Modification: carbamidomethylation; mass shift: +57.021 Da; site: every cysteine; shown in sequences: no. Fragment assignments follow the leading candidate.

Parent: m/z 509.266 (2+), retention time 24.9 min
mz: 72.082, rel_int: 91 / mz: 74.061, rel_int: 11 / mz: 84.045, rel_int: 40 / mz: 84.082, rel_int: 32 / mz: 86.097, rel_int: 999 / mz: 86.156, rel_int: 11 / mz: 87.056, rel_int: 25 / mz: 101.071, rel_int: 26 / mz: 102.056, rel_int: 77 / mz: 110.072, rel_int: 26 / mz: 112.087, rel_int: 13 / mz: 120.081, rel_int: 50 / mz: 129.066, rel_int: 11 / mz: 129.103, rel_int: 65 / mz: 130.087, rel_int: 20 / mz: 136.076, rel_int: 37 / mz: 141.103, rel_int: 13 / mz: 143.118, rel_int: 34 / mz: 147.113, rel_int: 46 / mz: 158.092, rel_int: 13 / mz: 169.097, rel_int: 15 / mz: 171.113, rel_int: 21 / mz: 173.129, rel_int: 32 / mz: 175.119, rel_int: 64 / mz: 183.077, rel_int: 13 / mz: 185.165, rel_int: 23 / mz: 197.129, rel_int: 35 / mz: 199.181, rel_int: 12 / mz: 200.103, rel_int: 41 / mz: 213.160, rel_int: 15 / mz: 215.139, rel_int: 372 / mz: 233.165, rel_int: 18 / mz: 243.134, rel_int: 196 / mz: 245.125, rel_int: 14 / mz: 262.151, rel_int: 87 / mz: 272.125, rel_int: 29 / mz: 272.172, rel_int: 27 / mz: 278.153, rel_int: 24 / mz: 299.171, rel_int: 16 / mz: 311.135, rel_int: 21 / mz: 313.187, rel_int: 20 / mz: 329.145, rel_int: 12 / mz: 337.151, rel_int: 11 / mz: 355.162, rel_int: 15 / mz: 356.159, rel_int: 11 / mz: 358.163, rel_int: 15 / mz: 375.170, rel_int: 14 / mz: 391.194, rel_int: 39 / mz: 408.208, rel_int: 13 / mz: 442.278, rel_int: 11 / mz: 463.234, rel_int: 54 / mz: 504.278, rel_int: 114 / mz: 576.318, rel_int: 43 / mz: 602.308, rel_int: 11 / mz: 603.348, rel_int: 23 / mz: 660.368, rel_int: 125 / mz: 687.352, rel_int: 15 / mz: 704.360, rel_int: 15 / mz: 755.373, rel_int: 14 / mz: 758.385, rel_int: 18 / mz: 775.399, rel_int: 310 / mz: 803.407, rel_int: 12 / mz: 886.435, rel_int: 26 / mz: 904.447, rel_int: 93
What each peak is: 175.119 is y1 +R | 262.151 is y2 +S | 391.194 is y3 +E | 504.278 is y4 +L | 603.348 is y5 +V | 660.368 is y6 +G | 775.399 is y7 +D | 904.447 is y8 +E | 243.134 is b2 +LE | 358.163 is b3 +D | 158.092 is y1-NH3 | 245.125 is y2-NH3 | 886.435 is y8-H2O | 215.139 is a2 | 185.165 is int(VL-CO) | 213.160 is int(VL) | 272.125 is int(DGV) | 72.082 is imm. V | 84.045 is imm. E-H2O | 86.097 is imm. L/I | 102.056 is imm. E | 112.087 is imm. R-NH3
Interpretation: LEDGVLESR 0.99
Molecular formula: C42H72N12O17 | Share of listed intensity explained: 74% | Backbone bonds with an ion: 8 of 8 | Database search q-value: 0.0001

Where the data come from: The digestion used trypsin. Ions fragmented via HCD.